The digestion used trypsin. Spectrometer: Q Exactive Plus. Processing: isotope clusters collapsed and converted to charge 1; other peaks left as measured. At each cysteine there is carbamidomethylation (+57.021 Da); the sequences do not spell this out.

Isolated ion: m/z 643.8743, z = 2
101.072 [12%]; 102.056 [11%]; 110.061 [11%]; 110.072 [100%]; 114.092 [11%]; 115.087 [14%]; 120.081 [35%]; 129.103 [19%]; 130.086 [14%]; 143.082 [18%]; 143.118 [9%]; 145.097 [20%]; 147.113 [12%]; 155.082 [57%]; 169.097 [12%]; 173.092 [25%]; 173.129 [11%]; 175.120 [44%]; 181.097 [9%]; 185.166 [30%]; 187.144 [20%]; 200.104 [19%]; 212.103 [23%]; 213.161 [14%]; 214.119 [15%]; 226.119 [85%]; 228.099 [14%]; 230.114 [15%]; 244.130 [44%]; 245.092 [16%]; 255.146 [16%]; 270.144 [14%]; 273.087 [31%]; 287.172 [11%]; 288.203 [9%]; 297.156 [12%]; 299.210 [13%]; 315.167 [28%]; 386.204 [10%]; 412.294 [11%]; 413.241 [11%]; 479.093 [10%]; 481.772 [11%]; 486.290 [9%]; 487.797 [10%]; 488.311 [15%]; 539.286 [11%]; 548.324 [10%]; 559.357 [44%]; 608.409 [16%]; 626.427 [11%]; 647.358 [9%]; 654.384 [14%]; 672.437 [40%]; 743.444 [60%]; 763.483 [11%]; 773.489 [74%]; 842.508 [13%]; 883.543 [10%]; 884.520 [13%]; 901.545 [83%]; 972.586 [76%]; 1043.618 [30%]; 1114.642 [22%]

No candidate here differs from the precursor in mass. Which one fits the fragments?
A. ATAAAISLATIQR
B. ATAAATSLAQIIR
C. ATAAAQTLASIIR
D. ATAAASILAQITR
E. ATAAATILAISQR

Choice C (ATAAAQTLASIIR).

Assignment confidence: 0.99
Assignments: 175.120 y1, 288.203 y2, 559.357 y5, 672.437 y6, 773.489 y7, 901.545 y8, 972.586 y9, 1043.618 y10, 173.092 b2, 244.130 b3, 315.167 b4, 386.204 b5, 883.543 y8-H2O, 884.520 y8-NH3, 155.082 b2-H2O, 226.119 b3-H2O, 297.156 b4-H2O, 145.097 a2, 287.172 a4, 115.087 int AA-CO, 143.082 int AA, 200.104 int AQ, 212.103 int QT-H2O, 214.119 int AAA, 230.114 int QT, 101.072 Q immonium